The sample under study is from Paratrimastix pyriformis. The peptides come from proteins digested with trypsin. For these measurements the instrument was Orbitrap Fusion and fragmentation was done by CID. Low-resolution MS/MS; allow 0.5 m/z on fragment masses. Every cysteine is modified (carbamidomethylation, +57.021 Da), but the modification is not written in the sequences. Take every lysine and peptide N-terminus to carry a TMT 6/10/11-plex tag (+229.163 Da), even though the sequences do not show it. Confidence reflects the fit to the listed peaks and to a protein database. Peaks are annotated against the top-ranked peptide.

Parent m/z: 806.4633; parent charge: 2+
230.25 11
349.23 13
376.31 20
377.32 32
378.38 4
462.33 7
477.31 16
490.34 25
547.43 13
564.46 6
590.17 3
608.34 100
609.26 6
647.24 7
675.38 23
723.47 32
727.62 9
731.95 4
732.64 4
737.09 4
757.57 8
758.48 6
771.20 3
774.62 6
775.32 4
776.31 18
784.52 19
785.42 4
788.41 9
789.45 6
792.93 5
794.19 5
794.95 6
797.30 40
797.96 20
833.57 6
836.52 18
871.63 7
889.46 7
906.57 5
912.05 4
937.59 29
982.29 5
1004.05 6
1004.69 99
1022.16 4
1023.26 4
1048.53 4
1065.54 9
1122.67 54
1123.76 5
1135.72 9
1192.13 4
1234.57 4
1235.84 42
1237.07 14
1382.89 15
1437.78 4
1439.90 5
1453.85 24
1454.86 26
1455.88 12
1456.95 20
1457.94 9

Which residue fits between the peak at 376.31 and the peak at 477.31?
The residue matching the gap of 101.00 is threonine (T), residue mass 101.05.

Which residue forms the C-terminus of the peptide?
That is lysine (K).

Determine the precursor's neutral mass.
A neutral mass of 1610.912 Da follows from (m/z − 1.00728) × 2.

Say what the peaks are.
m/z 608.34: y3
m/z 1004.69: b7
m/z 1122.67: y8
m/z 1235.84: y9
m/z 797.30: prec-H2O++
m/z 377.32: b1
m/z 723.47: y4
m/z 937.59: y6
m/z 490.34: b2
m/z 675.38: b4
m/z 376.31: y1
m/z 836.52: y5
m/z 477.31: y2
m/z 349.23: a1
m/z 547.43: b3
m/z 1135.72: b8
m/z 1065.54: y7
m/z 871.63: b6-H2O
m/z 462.33: a2
m/z 889.46: b6
m/z 609.26: y3 M+1
m/z 1123.76: y8 M+1
m/z 1048.53: y7-NH3
m/z 378.38: b1 M+1

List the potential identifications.
1. FLGQTLDMTK: 0.99

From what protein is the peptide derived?
Cytochrome b5 domain-containing protein 1 (PAPYR_8714, A0ABQ8UER9), residues 558 to 567.